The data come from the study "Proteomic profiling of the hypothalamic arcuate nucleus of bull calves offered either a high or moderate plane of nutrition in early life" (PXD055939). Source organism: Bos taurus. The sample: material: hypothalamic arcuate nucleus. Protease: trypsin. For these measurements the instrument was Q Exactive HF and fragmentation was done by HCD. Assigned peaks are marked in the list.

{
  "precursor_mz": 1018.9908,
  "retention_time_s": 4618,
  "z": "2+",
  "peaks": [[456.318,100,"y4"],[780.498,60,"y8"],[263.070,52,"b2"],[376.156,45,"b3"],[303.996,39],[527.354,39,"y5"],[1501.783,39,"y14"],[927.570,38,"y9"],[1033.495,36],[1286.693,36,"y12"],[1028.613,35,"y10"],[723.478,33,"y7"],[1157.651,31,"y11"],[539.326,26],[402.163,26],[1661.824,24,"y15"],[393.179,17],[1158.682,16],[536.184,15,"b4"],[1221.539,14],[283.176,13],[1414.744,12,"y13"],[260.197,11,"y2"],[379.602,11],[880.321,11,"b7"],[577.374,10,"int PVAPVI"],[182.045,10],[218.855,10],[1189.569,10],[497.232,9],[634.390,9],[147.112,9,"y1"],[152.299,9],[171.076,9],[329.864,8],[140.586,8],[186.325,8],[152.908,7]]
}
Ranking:
1) DM[Oxidation]LC[Carbamidomethyl]SQEETFGPVAPVIK (confident, 99%)
Modified residues: oxidation on M2 and carbamidomethylation on C4
Chemical formula: C88H141N21O30S2
Theoretical neutral mass: 2035.9595 Da
Share of listed intensity explained: 67%
Bonds covered: 14 of 17
From protein: Succinate-semialdehyde dehydrogenase (ALDH5A1, A0AAA9TXM1)
Organism: Bos taurus